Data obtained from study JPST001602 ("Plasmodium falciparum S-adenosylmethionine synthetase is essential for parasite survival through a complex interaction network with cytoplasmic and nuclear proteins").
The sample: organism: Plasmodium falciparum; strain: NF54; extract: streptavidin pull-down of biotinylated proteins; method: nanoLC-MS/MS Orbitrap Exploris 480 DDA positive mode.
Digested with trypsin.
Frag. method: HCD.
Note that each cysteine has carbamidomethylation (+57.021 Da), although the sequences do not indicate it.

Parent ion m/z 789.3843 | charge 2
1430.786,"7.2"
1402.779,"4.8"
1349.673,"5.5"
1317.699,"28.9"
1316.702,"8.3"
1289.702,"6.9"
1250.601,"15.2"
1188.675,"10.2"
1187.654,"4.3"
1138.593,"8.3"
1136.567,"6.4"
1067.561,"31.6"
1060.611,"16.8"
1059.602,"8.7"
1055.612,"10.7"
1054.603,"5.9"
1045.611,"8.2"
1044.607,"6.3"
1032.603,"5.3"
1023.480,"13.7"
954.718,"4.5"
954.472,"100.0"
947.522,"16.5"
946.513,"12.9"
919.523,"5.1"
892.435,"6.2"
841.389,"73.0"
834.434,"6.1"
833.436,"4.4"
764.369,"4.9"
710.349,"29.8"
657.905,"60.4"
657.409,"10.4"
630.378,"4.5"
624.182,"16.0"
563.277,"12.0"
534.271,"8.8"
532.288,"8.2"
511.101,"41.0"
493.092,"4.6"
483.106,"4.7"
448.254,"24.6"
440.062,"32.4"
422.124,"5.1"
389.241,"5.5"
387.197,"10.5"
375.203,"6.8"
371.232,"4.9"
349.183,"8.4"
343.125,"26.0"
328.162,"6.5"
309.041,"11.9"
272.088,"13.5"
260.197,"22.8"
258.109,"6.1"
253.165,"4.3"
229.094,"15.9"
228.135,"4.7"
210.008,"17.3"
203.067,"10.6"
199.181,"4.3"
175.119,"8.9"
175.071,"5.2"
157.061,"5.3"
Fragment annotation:
m/z 175.119: y1 +R
m/z 387.197: y3 +PD
m/z 534.271: y4 +F
m/z 764.369: y6 +MV
m/z 892.435: y7 +Q
m/z 1023.480: y8 +M
m/z 1136.567: y9 +I
m/z 1250.601: y10 +N
m/z 1349.673: y11 +V
m/z 229.094: b2 +NN
m/z 328.162: b3 +V
Candidate sequences: {"NNVNIMQMVFPDR": "probable"}
Modifications: none; Calculated monoisotopic mass: 1576.7490 Da; Precursor mass error: +3.2 ppm; Share of listed intensity explained: 11%; Backbone bonds with an ion: 9 of 12; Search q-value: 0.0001; Observed mass: 1576.754 Da